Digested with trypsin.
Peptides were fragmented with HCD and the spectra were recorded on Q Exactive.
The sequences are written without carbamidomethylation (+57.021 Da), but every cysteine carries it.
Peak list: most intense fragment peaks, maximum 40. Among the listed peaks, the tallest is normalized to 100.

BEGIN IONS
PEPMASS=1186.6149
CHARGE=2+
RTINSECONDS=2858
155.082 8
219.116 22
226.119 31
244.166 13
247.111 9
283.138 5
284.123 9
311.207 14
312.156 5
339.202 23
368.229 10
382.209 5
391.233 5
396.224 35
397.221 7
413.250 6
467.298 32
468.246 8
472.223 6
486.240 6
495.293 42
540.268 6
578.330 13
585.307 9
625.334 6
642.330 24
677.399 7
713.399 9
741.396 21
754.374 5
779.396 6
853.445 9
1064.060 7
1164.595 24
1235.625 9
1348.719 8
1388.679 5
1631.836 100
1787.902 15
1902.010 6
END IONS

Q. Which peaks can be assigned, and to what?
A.
155.082  internal PG
219.116  a2
226.119  internal PGA
244.166  y2
247.111  b2
284.123  internal PAD
312.156  internal PVD
339.202  internal PGAL
391.233  y3
396.224  internal PGALG
468.246  internal PADLA
472.223  b5
495.293  internal PGALGV
540.268  internal PVDVE
578.330  b7-64
585.307  b6
625.334  y5
642.330  b7
677.399  b8-64
713.399  a8
741.396  b8
754.374  y6
853.445  y7
1164.595  y10
1235.625  y11
1348.719  y12
1631.836  y15
1787.902  y17

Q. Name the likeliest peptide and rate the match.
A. M[+15.9949]VPGALGVPADLAPVDVEFSFPK 0.99

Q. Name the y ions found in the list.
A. y2, y3, y5, y6, y7, y10, y11, y12, y15 and y17.

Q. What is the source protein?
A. Periaxin (PRX, Q9BXM0), residues 140 to 162.